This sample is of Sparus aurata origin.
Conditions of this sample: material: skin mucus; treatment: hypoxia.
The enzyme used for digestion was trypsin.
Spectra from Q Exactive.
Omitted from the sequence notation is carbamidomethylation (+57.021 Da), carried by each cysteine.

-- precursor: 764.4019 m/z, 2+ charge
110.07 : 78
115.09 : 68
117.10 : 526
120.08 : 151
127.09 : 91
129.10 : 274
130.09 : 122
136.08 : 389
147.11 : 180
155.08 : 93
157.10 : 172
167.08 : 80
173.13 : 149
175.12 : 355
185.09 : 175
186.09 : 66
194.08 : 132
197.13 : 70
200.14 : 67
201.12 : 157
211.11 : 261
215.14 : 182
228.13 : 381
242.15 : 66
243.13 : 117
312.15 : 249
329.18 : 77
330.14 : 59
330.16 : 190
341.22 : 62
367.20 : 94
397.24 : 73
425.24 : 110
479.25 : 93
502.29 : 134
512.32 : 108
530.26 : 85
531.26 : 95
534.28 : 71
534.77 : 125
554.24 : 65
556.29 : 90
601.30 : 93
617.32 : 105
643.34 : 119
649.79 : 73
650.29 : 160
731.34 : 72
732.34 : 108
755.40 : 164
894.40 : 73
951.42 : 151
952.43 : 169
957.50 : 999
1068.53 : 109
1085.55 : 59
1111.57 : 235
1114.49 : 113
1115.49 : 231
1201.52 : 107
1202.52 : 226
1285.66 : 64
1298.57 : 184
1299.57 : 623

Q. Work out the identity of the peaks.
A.
y1 175.12
y4 502.29
y5 617.32
y6 732.34
y8 957.50
y8 2+ 479.25
y9 1085.55
y11 1285.66
y11 2+ 643.34
b2 243.13
b3 330.16
y9-NH3 1068.53
y9-H2O 2+ 534.28
y9-NH3 2+ 534.77
b3-H2O 312.15
b4-H2O 425.24
a2 215.14
p-H2O 2+ 755.40
internal SLQ 329.18

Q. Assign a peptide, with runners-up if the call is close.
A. ELSLQPKDDIVDR
Match confidence: 99%
Close rivals: n/a

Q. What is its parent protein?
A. Glycine--tRNA ligase (GARS1, A0A671WEN4), residues 118 to 130.

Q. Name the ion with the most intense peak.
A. For m/z 957.50, the assignment is y8: the last 8 residues (PKDDIVDR), charge 1+.

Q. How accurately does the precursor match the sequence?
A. Calculated m/z 764.4043 implies an error of -3.1 ppm.